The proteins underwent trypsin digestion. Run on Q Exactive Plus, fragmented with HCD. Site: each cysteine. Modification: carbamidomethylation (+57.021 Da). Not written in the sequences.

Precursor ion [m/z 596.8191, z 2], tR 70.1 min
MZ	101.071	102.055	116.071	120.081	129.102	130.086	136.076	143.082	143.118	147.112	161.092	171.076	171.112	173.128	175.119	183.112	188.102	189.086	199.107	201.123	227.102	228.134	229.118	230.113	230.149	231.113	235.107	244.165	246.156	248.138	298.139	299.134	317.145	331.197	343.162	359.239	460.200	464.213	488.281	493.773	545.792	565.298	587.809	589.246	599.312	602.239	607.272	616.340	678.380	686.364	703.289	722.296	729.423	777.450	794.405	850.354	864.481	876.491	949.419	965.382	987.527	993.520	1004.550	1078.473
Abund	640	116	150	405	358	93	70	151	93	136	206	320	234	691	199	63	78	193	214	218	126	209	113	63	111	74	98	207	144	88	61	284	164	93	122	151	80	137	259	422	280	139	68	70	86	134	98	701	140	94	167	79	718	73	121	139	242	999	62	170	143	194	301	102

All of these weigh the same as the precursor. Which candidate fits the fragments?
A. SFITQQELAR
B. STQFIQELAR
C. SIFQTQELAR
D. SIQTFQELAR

STQFIQELAR, labeled B.

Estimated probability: 99%
Fragment matches:
imm(Q)	101.071
imm(E)	102.055
imm(F)	120.081
a2	161.092
b2-H2O	171.076
y1	175.119
b2	189.086
internal TQ	230.113
y2	246.156
b3-H2O	299.134
b3	317.145
y3	359.239
b4	464.213
y4	488.281
y8-H2O^2	493.773
precursor-H2O^2	587.809
y5-NH3	599.312
y5	616.340
y6	729.423
y7	876.491
y8-NH3	987.527
y8	1004.550